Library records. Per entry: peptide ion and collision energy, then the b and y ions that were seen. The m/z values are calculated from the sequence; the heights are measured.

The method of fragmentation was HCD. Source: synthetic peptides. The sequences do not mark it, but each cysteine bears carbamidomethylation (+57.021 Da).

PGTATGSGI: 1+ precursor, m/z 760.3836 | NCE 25
1) 155.081|59 (b2)
2) 189.123|27 (y2)
3) 256.129|296 (b3)
4) 276.155|66 (y3)
5) 327.166|787 (b4)
6) 333.177|63 (y4)
7) 428.214|999 (b5)
8) 434.225|778 (y5)
9) 485.235|383 (b6)
10) 505.262|370 (y6)
11) 572.267|872 (b7)
12) 606.309|228 (y7)
13) 629.289|401 (b8)
14) 663.331|170 (y8)

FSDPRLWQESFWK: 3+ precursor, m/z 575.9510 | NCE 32
1) 147.113|106 (y1)
2) 235.108|55 (b2)
3) 333.192|72 (y2)
4) 480.261|20 (y3)
5) 567.293|91 (y4)
6) 688.859|999 (y10++)
7) 696.335|16 (y5)
8) 697.330|15 (b11++)
9) 746.373|18 (y11++)
10) 789.889|91 (y12++)
11) 790.370|62 (b12++)
12) 824.394|22 (y6)

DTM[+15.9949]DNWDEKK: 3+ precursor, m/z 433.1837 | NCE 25
1) 138.108|38 (y2++)
2) 147.113|104 (y1)
3) 202.629|55 (y3++)
4) 217.082|172 (b2)
5) 260.142|13 (y4++)
6) 275.208|108 (y2)
7) 353.182|64 (y5++)
8) 364.117|12 (b3)
9) 404.250|84 (y3)
10) 410.203|130 (y6++)
11) 467.717|366 (y7++)
12) 479.144|9 (b4)
13) 519.277|229 (y4)
14) 541.235|999 (y8++)
15) 591.758|113 (y9++)
16) 593.187|20 (b5)
17) 705.357|72 (y5)
18) 819.400|44 (y6)

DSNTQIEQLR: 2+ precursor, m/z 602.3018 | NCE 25
1) 175.119|203 (y1)
2) 203.066|125 (b2)
3) 288.203|199 (y2)
4) 317.109|125 (b3)
5) 393.727|18 (y6++)
6) 416.262|271 (y3)
7) 418.157|352 (b4)
8) 444.251|91 (y7++)
9) 501.272|164 (y8++)
10) 544.788|30 (y9++)
11) 545.304|926 (y4)
12) 546.215|169 (b5)
13) 658.388|999 (y5)
14) 659.299|136 (b6)
15) 786.447|709 (y6)
16) 788.342|29 (b7)
17) 887.495|489 (y7)
18) 916.401|17 (b8)
19) 1001.537|105 (y8)
20) 1029.485|23 (b9)

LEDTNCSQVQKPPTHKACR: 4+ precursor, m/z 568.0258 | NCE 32
1) 175.119|99 (y1)
2) 243.134|376 (b2)
3) 358.161|106 (b3)
4) 406.187|149 (y3)
5) 483.751|999 (y8++)
6) 534.282|177 (y4)
7) 547.798|146 (y9++)
8) 604.298|146 (y15+++)
9) 611.827|141 (y10++)
10) 637.981|99 (y16+++)
11) 661.362|410 (y11++)
12) 671.341|223 (y5)
13) 676.323|213 (y17+++)
14) 725.391|180 (y12++)
15) 768.907|645 (y13++)
16) 848.922|203 (y14++)
17) 869.441|313 (y7)
18) 905.944|177 (y15++)
19) 956.467|147 (y16++)
20) 966.494|875 (y8)

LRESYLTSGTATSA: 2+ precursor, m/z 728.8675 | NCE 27
1) 177.087|807 (y2)
2) 278.135|441 (y3)
3) 349.172|102 (y4)
4) 432.235|71 (b7++)
5) 486.267|95 (b4)
6) 504.261|104 (b9++)
7) 554.785|354 (b10++)
8) 590.304|224 (b11++)
9) 594.273|193 (y7)
10) 640.828|557 (b12++)
11) 649.330|280 (b5)
12) 684.344|248 (b13++)
13) 695.321|168 (y8)
14) 762.414|806 (b6)
15) 863.462|760 (b7)
16) 950.494|292 (b8)
17) 1007.516|526 (b9)
18) 1108.563|689 (b10)
19) 1179.600|999 (b11)
20) 1280.648|512 (b12)

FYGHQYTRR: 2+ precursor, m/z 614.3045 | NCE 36
1) 175.119|999 (y1)
2) 311.139|120 (b2)
3) 430.728|204 (y6++)
4) 432.268|37 (y3)
5) 459.239|411 (y7++)
6) 505.219|152 (b4)
7) 540.770|341 (y8++)
8) 595.331|50 (y4)
9) 633.278|170 (b5)
10) 723.390|56 (y5)
11) 796.341|131 (b6)
12) 917.470|52 (y7)
13) 1053.490|120 (b8)

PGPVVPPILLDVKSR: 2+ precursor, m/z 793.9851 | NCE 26
1) 155.081|14 (b2)
2) 175.119|5 (y1)
3) 252.134|11 (b3)
4) 262.151|4 (y2)
5) 351.203|255 (b4)
6) 390.246|4 (y3)
7) 450.271|755 (b5)
8) 489.314|24 (y4)
9) 520.827|2 (y9++)
10) 547.324|29 (b6)
11) 569.353|171 (y10++)
12) 604.341|5 (y5)
13) 618.887|14 (y11++)
14) 716.948|97 (y13++)
15) 745.459|28 (y14++)
16) 757.461|5 (b8)
17) 830.509|8 (y7)
18) 870.545|3 (b9)
19) 943.594|2 (y8)
20) 983.629|2 (b10)
21) 1040.646|36 (y9)
22) 1098.656|9 (b11)
23) 1137.699|999 (y10)
24) 1236.767|75 (y11)
25) 1335.836|7 (y12)
26) 1432.889|2 (y13)
27) 1489.910|3 (y14)

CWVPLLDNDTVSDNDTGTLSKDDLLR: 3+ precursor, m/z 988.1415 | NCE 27
1) 175.119|106 (y1)
2) 347.117|576 (b2)
3) 401.287|42 (y3)
4) 446.186|309 (b3)
5) 516.314|38 (y4)
6) 724.373|35 (y13++)
7) 846.468|79 (y7)
8) 874.937|49 (y16++)
9) 925.461|62 (y17++)
10) 1039.995|57 (y19++)
11) 1097.509|78 (y20++)
12) 1154.051|103 (y21++)
13) 1210.593|56 (y22++)
14) 1218.669|75 (y11)
15) 1259.119|999 (y23++)
16) 1308.654|112 (y24++)
17) 1333.696|37 (y12)
18) 1447.739|75 (y13)
19) 1649.798|66 (y15)